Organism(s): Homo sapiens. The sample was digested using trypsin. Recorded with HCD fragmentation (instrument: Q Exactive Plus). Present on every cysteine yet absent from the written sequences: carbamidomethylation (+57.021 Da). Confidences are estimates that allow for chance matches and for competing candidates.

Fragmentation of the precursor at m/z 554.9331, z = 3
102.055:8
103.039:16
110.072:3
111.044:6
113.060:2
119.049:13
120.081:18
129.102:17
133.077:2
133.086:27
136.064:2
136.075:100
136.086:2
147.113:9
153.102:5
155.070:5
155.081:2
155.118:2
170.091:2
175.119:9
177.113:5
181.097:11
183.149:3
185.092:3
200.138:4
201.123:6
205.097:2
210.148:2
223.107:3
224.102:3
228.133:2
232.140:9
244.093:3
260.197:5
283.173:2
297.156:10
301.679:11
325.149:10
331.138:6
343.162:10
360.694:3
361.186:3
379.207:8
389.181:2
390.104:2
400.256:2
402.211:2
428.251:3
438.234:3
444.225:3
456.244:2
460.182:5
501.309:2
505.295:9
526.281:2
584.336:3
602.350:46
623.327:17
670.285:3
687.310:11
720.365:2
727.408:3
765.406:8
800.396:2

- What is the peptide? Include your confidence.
    NLS[+79.9663]FNELYPSGTLK: secure

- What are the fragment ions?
  102.055 E immonium, 120.081 F immonium, 129.102 y1-H2O, 136.075 Y immonium, 147.113 y1, 185.092 internal PS, 200.138 a2, 201.123 y4-NH3 2+, 228.133 b2, 244.093 internal NE, 260.197 y2, 297.156 b3-H3PO4, 301.679 y6 2+, 343.162 internal PSGT, 400.256 y4-H2O, 444.225 b4-H3PO4, 456.244 internal PSGTL, 505.295 y5, 584.336 y6-H2O, 602.350 y6, 687.310 b6-H3PO4, 765.406 y7, 800.396 b7-H3PO4

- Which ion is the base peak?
  The ion Y immonium accounts for m/z 136.075: the immonium ion of tyrosine.